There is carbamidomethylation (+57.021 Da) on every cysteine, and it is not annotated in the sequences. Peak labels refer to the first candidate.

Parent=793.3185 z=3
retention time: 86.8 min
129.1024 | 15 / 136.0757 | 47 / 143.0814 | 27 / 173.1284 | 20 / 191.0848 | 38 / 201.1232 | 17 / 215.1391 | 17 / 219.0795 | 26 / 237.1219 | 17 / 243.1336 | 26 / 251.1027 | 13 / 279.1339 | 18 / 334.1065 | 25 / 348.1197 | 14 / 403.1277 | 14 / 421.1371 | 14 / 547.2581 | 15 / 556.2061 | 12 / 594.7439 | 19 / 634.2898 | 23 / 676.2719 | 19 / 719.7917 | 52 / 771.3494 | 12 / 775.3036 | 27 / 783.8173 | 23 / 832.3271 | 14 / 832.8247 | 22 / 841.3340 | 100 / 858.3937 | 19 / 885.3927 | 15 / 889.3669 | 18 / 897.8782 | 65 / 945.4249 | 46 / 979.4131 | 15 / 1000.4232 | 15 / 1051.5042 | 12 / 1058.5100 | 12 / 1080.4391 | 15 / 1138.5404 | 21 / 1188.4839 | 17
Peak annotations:
- y7, 547.2581
- y8, 634.2898
- y9, 771.3494
- y10, 885.3927
- y11, 1000.4232
- y13, 1188.4839
- y13++, 594.7439
- y14++, 676.2719
- y15++, 719.7917
- y16++, 783.8173
- y17++, 841.3340
- y18++, 897.8782
- y19++, 979.4131
- y21++, 1080.4391
- b2, 219.0795
- b3, 334.1065
- b4, 421.1371
- y16-NH3++, 775.3036
- y17-H2O++, 832.3271
- y17-NH3++, 832.8247
- y18-NH3++, 889.3669
- b4-H2O, 403.1277
- a2, 191.0848
- int SY, 251.1027
- Y immonium, 136.0757
Interpretation: SMDSYLN[+0.9840]QSYGMDNHSGGGGGSR
P(correct): 0.90
Runners-up: SMDSYLNQ[+0.9840]SYGMDNHSGGGGGSR - 0.10
Calculated mass: 2376.9335 Da
Mass error: +0.1 ppm
Cleavages seen: 14 of 22
From protein: DBIRD complex subunit ZNF326 (ZNF326, Q5BKZ1)

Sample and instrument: Biological source: Homo sapiens. Protease: trypsin. Fragmentation by HCD.